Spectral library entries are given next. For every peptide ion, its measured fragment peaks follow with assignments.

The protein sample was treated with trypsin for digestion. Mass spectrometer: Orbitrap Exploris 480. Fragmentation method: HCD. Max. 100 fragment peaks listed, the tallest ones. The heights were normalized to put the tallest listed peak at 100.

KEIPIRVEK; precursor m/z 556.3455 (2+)
101.108   10 "a1"
101.674   2
102.055   10 "immonium E"
109.850   2
110.071   3
111.562   2
112.087   3 "immonium R-NH3"
120.081   4
124.774   2
129.102   100 "y1-H2O"
130.087   31 "y1-NH3"
130.098   7
147.113   80 "y1"
175.120   12
180.982   2
213.125   3
222.126   4
229.120   2 "VE internal"
240.134   28 "b2-H2O"
258.145   48 "b2"
272.171   3
276.155   33 "y2"
322.187   5
355.240   5
369.239   3 "b6²⁺"
375.222   12 "y3"
404.776   6
410.757   2
418.773   7 "b7²⁺"
427.776   9 "y7²⁺"
453.212   2
469.298   4
474.774   4 "b8-NH3²⁺"
483.292   22 "b8²⁺"
485.247   8
492.300   13 "y8²⁺"
524.791   5
526.266   3
527.329   11
528.284   10
540.252   2
547.344   12 "parent-H2O²⁺"
547.837   44 "parent-NH3²⁺"
548.346   15
579.389   3
585.362   6
694.363   6
708.445   10
709.464   9
710.476   2
720.447   5 "b6-NH3"
737.472   18 "b6"
738.466   5
741.460   8 "y6"
742.473   3
768.875   8
790.332   3
792.549   3
808.543   21 "a7"
819.515   7 "b7-NH3"
836.535   58 "b7"
838.513   3
854.546   41 "y7"
921.604   3
937.586   10 "a8"
948.558   12 "b8-NH3"
965.577   82 "b8"
983.590   46 "y8"
Match probability: 0.90
Competing matches: KEIPRIVEK: 0.10

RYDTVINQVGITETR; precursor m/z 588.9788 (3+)
101.071   8 "immonium Q"
102.055   2 "immonium E"
115.050   1
120.081   7
129.102   4
130.086   2
132.077   8
136.076   2 "immonium Y"
143.118   7 "GI-CO internal"
147.113   4
159.091   6
166.086   3
171.113   5 "GI internal"
173.128   1 "TV-CO internal"
175.119   6 "y1"
200.140   2 "IN-CO internal"
201.123   2 "TV internal"
213.086   2
215.138   3 "IT internal"
217.137   2
223.107   7
226.082   4
228.134   8 "IN internal"
243.108   10 "NQ internal"
243.135   2
251.103   4
253.118   3
255.149   2
259.140   1 "y2-NH3"
262.117   2
272.174   11
276.166   9 "y2"
322.139   2
339.163   2
356.193   2 "INQ internal"
359.238   3
374.703   3 "b6²⁺"
405.208   3 "y3"
431.724   3 "b7²⁺"
435.198   2 "b3"
440.240   2
443.247   2 "y8-H2O²⁺"
458.261   1
491.750   2
495.752   8 "b8²⁺"
506.256   16 "y4"
514.268   2
536.245   7 "b4"
536.783   1
545.289   2 "b9²⁺"
571.281   2
579.788   2
580.300   2
591.287   2
607.317   3 "a5"
617.302   2 "b5-H2O"
618.283   5 "b5-NH3"
619.346   7 "y5"
635.314   46 "b5"
656.395   4
658.354   2 "y6-H2O"
676.362   100 "y6"
719.323   2
720.410   4
748.398   34 "b6"
760.401   2
765.418   2
775.429   23 "y7"
785.430   2
816.420   2
820.375   2
821.391   2
822.420   2
834.429   2
856.473   3
862.441   14 "b7"
865.439   3
874.434   2
875.424   6
876.430   9
886.464   3 "y8-NH3"
903.489   5 "y8"
905.464   2
907.408   5
915.487   2
925.471   2
927.513   5
933.489   2
962.506   4 "a8"
973.473   4 "b8-NH3"
989.512   3
990.499   23 "b8"
992.493   3
1005.550   2
1011.475   2
1017.529   5 "y9"
1076.555   2
1077.528   3
1078.502   2
1146.589   3 "b10"
Match probability: 0.99